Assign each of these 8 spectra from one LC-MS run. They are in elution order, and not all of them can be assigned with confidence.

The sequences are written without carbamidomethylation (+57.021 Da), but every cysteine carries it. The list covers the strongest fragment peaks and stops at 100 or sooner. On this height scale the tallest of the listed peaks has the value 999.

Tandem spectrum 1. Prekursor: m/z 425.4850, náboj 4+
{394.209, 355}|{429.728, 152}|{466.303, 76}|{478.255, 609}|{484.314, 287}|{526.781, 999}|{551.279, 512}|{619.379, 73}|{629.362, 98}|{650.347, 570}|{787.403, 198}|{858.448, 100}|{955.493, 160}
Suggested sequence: KLIEYPPAHVSTSTR
Certainty: firm, 99%
Close rivals: -
Labelled peaks:
m/z 394.209: y7++
m/z 429.728: y8++
m/z 466.303: b4-H2O
m/z 478.255: y9++
m/z 484.314: b4
m/z 526.781: y10++
m/z 551.279: y5
m/z 629.362: b5-H2O
m/z 650.347: y6
m/z 787.403: y7
m/z 858.448: y8
m/z 955.493: y9

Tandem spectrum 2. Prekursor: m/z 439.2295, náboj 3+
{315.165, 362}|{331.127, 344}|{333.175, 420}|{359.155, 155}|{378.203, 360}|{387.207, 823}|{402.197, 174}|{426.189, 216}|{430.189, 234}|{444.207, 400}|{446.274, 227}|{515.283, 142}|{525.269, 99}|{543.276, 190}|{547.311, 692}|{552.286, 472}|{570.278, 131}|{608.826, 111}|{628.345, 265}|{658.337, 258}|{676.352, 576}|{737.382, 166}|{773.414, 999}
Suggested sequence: IASGDVPETIEGK
Certainty: good, 90%
Close rivals: -
Labelled peaks:
m/z 315.165: y3-H2O
m/z 331.127: internal-ASGD
m/z 333.175: y3
m/z 359.155: internal-SGDV
m/z 378.203: y7-H2O++
m/z 387.207: y7++
m/z 444.207: b5
m/z 515.283: a6
m/z 525.269: b6-H2O
m/z 543.276: b6
m/z 547.311: y5
m/z 570.278: internal-PETIE
m/z 658.337: y6-H2O
m/z 676.352: y6
m/z 773.414: y7

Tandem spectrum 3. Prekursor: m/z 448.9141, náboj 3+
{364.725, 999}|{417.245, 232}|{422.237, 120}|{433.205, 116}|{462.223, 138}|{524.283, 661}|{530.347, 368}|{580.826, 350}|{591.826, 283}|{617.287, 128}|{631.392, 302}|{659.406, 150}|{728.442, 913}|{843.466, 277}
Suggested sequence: SPIGFDPTLNKR
Certainty: firm, 99%
Close rivals: -
Labelled peaks:
m/z 364.725: y6++
m/z 422.237: y7++
m/z 524.283: y9++
m/z 530.347: y4
m/z 580.826: y10++
m/z 617.287: b6
m/z 631.392: y5
m/z 728.442: y6
m/z 843.466: y7

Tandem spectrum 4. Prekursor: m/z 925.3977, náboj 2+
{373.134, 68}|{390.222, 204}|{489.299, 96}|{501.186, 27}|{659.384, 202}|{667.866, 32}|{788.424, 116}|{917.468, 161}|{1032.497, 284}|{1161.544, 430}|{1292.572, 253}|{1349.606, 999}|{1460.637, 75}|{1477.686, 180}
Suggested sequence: GADEQGMEDEEGLVSQR
Certainty: firm, 99%
Close rivals: -
Labelled peaks:
m/z 373.134: b4
m/z 501.186: b5
m/z 659.384: y6
m/z 788.424: y7
m/z 917.468: y8
m/z 1032.497: y9
m/z 1161.544: y10
m/z 1292.572: y11
m/z 1349.606: y12
m/z 1460.637: y13-NH3
m/z 1477.686: y13

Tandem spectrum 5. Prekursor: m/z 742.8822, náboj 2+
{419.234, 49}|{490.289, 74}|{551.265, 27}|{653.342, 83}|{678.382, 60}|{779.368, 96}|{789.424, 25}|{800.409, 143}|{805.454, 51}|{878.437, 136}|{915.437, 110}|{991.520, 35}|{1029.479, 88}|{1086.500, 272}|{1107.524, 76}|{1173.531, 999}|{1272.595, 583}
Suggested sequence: VLVSGNDFYAFPR
Certainty: firm, 99%
Close rivals: -
Labelled peaks:
m/z 653.342: y5
m/z 800.409: y6
m/z 915.437: y7
m/z 1029.479: y8
m/z 1086.500: y9
m/z 1173.531: y10
m/z 1272.595: y11

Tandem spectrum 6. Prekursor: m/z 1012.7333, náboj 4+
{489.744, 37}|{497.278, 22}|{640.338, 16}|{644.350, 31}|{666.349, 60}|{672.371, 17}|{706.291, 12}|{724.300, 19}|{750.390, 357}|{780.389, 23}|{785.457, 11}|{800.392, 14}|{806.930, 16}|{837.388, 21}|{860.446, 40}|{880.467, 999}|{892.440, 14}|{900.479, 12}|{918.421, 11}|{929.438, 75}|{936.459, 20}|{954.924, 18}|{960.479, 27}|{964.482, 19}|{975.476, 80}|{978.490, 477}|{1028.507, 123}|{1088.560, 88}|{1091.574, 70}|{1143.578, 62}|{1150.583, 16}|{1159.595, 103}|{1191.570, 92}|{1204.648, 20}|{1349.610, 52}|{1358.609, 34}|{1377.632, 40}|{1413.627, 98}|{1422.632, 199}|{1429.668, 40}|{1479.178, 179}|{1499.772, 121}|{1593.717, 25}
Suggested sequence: FIHVSTDEVYGETDEDALVGNHEASQLLPTNPYSATK
Certainty: good, 90%
Close rivals: -
Labelled peaks:
m/z 489.744: y9++
m/z 666.349: y6
m/z 780.389: y7
m/z 800.392: b7
m/z 929.438: b8
m/z 960.479: y9-H2O
m/z 964.482: y18++
m/z 978.490: y9
m/z 1028.507: b9
m/z 1091.574: y10
m/z 1191.570: b10
m/z 1204.648: y11
m/z 1349.610: b25-H2O++
m/z 1358.609: b25++
m/z 1377.632: b12
m/z 1413.627: b26-H2O++
m/z 1422.632: b26++
m/z 1479.178: b27++
m/z 1593.717: b14

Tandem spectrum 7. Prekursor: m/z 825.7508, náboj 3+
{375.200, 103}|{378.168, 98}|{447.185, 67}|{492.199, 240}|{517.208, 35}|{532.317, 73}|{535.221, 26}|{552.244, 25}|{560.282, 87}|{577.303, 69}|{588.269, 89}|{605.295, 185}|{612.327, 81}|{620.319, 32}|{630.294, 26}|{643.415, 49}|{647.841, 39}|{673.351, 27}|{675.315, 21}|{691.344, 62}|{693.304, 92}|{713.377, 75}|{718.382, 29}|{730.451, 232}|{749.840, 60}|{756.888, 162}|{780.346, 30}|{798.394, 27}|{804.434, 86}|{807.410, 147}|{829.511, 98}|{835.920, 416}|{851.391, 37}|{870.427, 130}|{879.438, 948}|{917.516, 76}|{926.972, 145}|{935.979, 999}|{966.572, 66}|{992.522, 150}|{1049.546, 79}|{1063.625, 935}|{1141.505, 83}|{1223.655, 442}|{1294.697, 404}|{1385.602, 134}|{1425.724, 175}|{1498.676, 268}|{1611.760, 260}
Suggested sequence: TEFNILSGTSMACPHVSGAAALLK
Certainty: firm, 99%
Close rivals: -
Labelled peaks:
m/z 375.200: internal-FNI
m/z 378.168: b3
m/z 532.317: y11++
m/z 588.269: b5-NH3
m/z 605.295: b5
m/z 612.327: y12++
m/z 643.415: y7
m/z 647.841: y13++
m/z 713.377: y14++
m/z 718.382: b6
m/z 730.451: y8
m/z 756.888: y15++
m/z 798.394: y16-H2O++
m/z 807.410: y16++
m/z 829.511: y9
m/z 835.920: y17++
m/z 870.427: y18-H2O++
m/z 879.438: y18++
m/z 926.972: y19-H2O++
m/z 935.979: y19++
m/z 966.572: y10
m/z 992.522: y20++
m/z 1049.546: y21++
m/z 1063.625: y11
m/z 1223.655: y12
m/z 1294.697: y13
m/z 1425.724: y14

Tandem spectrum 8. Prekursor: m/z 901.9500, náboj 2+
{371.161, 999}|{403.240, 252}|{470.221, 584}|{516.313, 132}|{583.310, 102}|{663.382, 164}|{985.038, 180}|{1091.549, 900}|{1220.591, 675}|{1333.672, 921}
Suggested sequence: DPKEISWCHVKEFK
Certainty: tentative, 60%
Close rivals: -
Labelled peaks:
m/z 470.221: b4
m/z 583.310: b5
m/z 1220.591: y9
m/z 1333.672: y10

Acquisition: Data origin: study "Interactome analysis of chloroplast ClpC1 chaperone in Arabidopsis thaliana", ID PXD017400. Source species: Arabidopsis thaliana. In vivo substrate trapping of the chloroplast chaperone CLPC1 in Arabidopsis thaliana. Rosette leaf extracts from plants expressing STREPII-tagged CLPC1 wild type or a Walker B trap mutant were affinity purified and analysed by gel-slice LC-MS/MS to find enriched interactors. The sample: material: rosette leaf, StrepTactin affinity eluate. The sample was digested using trypsin. Spectra from Q Exactive.